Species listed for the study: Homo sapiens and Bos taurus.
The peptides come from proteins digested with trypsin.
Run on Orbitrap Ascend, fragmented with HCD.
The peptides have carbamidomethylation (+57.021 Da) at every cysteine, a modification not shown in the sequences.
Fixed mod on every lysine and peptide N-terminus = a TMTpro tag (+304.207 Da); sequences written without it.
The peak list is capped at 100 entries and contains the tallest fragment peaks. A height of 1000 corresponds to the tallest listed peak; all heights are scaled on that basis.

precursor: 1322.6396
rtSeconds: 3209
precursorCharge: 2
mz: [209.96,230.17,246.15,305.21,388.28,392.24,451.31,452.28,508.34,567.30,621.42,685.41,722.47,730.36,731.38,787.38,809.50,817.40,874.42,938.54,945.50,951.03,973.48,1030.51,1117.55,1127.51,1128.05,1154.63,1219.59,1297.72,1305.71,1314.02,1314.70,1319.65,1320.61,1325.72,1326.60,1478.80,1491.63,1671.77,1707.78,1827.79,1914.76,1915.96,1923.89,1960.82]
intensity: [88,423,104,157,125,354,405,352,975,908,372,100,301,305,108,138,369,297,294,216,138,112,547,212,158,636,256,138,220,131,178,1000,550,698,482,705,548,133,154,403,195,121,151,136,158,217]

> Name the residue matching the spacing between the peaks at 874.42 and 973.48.
The observed gap, 99.06, agrees with the residue mass of valine (V), 99.07.

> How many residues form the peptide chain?
The peptide has 20 residues.

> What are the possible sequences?
  FDYSGVGSSDGNSEESTLGK	almost certain, 99%

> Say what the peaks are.
451.31  y1
508.34  y2
621.42  y3
722.47  y4
809.50  y5
938.54  y6
1154.63  y8
1671.77  y14
452.28  b1
567.30  b2
730.36  b3
817.40  b4
874.42  b5
973.48  b6
1030.51  b7
1117.55  b8